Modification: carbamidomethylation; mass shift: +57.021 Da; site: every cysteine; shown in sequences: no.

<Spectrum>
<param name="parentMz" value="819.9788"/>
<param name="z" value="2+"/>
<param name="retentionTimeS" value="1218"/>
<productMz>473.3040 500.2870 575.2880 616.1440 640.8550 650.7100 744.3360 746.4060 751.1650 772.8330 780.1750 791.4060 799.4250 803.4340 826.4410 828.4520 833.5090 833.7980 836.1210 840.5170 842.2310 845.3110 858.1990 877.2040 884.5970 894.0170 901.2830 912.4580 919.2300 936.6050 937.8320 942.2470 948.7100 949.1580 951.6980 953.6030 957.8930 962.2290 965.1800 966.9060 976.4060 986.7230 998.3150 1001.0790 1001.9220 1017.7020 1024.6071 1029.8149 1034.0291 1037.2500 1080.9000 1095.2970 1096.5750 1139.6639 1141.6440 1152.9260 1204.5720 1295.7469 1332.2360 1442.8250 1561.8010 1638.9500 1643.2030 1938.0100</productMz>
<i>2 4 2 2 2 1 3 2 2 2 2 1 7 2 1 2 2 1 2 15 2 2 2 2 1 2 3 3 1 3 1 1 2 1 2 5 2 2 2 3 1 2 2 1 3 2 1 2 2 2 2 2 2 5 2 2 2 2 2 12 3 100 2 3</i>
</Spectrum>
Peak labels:
ion	m/z
y8	840.5170
y9 +L	953.6030
y11 +DA	1139.6639
y13 +GV	1295.7469
y14 +F	1442.8250
b5	500.2870
b8 +DAL	799.4250
b11 +PEA	1096.5750
parent	1638.9500
Proposed peptide: PVFGVDALPEALALVK, probable, 90%
Modified residues: none; Calculated mass: 1637.9392 Da; Precursor mass error: +2.3 ppm; Explained intensity: 59%; Protein match: D-galactose/methyl-galactoside binding periplasmic protein MglB (mglB, P0AEE5); Residues: 254-269; Precursor neutral mass: 1637.943 Da; Cleavage: one end was not made by the enzyme; Residues whose order the peaks leave open: P1-V2, G4-V5, D6-A7, P9-A11, L12-K16

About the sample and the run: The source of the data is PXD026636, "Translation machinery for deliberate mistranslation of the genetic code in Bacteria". Biological source: Escherichia coli. Experimental condition: material: affinity-purified GFP-mCherry reporter protein; extract: trypsin and chymotrypsin digest. The digesting enzyme was trypsin. Recorded on timsTOF Pro.